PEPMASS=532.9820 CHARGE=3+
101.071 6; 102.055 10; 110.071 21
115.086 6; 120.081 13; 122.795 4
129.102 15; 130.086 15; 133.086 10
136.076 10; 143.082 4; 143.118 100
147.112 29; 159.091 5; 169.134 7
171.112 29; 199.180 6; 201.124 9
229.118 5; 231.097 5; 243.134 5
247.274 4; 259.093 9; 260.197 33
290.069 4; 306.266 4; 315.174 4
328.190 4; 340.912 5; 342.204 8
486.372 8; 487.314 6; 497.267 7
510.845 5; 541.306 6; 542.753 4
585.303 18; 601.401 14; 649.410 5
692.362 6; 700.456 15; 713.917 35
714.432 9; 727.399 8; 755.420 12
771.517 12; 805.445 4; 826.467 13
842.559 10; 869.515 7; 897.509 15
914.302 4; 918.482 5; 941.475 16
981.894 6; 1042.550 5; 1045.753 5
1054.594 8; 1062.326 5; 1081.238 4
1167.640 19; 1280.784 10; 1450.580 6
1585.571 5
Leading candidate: GLEERVAAAVDLIIK
Confidence in the match: very strong
Modifications: none; Error: -0.3 ppm; Intensity explained: 53%; Backbone bonds with an ion: 7 of 14; Protein match: Fatty acid synthase (FASN, P49327); Position in protein: 2392-2406
Interpreted peaks: immonium E 102.055 | internal AA-CO 115.086 | y1-H2O 129.102 | y1-NH3 130.086 | internal AA 143.082 | a2 143.118 | y1 147.112 | b2 171.112 | internal DL-CO 201.124 | internal DL 229.118 | internal EE-CO 231.097 | internal LE 243.134 | internal EE 259.093 | y2 260.197 | internal DLI 342.204 | y4 486.372 | b5 585.303 | y5 601.401 | y6 700.456 | y13²⁺ 713.917

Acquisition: Material from Homo sapiens was analysed. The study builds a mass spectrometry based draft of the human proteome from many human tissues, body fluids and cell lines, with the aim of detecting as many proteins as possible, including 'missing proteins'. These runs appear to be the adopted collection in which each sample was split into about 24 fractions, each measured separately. Enzyme used for proteolysis: trypsin. The technique used to fragment the peptides was HCD.